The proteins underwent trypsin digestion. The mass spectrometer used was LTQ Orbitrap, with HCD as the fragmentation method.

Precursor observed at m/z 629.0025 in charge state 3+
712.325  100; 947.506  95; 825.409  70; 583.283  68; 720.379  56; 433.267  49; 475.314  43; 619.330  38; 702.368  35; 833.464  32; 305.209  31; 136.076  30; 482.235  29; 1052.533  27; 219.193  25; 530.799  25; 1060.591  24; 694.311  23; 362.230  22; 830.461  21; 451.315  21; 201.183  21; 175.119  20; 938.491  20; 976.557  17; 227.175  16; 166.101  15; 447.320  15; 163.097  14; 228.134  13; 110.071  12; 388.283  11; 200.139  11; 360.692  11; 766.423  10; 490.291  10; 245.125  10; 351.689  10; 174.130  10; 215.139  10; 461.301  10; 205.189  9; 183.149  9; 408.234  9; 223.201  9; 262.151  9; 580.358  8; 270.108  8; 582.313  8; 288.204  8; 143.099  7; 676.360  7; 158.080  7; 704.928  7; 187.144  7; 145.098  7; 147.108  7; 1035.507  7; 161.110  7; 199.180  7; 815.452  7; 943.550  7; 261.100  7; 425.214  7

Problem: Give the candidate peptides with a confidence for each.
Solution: [iTRAQ8plex]-QGETLNLLETGYSR
Confidence: firm, 99%

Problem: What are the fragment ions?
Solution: immonium Y at 136.08; y1 at 175.12; internal-TL-CO at 187.14; internal-LL-CO at 199.18; internal-LN-CO at 200.14; internal-TL at 215.14; internal-LL at 227.18; internal-LN at 228.13; y2-NH3 at 245.13; y2 at 262.15; y3 at 425.21; b1 at 433.27; y4 at 482.24; b2 at 490.29; y5 at 583.28; b3 at 619.33; y6-H2O at 694.31; b4-H2O at 702.37; y6 at 712.33; b4 at 720.38; b5-H2O at 815.45; y7 at 825.41; b5 at 833.46; y8 at 938.49; b6 at 947.51; y9-NH3 at 1035.51; y9 at 1052.53; b7 at 1060.59

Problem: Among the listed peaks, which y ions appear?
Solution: y1, y2, y3, y4, y5, y6, y7, y8 and y9.

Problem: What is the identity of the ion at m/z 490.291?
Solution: The peak at m/z 490.291 is assigned to b2, which represents the first 2 residues (QG), charge 1+.

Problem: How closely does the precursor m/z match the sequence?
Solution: The m/z calculates to 629.0038, so the error is -2.1 ppm.